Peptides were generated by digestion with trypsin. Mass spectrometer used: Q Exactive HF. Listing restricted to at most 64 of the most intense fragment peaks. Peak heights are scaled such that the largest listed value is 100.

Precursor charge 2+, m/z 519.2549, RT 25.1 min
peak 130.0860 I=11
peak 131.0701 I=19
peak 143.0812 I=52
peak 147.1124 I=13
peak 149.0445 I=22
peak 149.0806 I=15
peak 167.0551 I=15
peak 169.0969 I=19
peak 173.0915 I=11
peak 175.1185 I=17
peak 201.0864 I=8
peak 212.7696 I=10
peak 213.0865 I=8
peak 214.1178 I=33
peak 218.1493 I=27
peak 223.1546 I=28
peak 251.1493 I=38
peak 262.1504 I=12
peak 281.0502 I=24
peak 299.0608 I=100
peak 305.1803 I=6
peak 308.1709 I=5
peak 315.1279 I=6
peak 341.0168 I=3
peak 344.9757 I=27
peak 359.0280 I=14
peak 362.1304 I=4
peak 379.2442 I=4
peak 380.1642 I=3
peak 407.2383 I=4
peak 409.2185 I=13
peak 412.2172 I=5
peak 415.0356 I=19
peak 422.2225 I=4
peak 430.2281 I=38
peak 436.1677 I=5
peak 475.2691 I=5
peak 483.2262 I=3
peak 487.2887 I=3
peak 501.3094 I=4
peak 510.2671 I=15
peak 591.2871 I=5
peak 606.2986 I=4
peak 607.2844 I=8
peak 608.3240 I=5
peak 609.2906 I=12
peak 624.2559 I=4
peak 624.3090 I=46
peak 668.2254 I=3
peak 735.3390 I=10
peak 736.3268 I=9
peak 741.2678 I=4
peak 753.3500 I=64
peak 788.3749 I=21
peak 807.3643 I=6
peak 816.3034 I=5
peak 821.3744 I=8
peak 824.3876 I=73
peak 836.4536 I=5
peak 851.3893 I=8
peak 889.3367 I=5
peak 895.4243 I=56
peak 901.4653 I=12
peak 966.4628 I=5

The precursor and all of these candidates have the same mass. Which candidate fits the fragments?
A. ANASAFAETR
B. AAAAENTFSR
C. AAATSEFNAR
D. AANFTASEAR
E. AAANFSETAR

Answer: B (AAAAENTFSR).

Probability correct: 99%
Interpreted peaks:
175.1185,y1
262.1504,y2
409.2185,y3
510.2671,y4
624.3090,y5
753.3500,y6
824.3876,y7
895.4243,y8
966.4628,y9
143.0812,b2
214.1178,b3
606.2986,y5-H2O
607.2844,y5-NH3
735.3390,y6-H2O
736.3268,y6-NH3
807.3643,y7-NH3
173.0915,internal-AE-CO
201.0864,internal-AE
315.1279,internal-AEN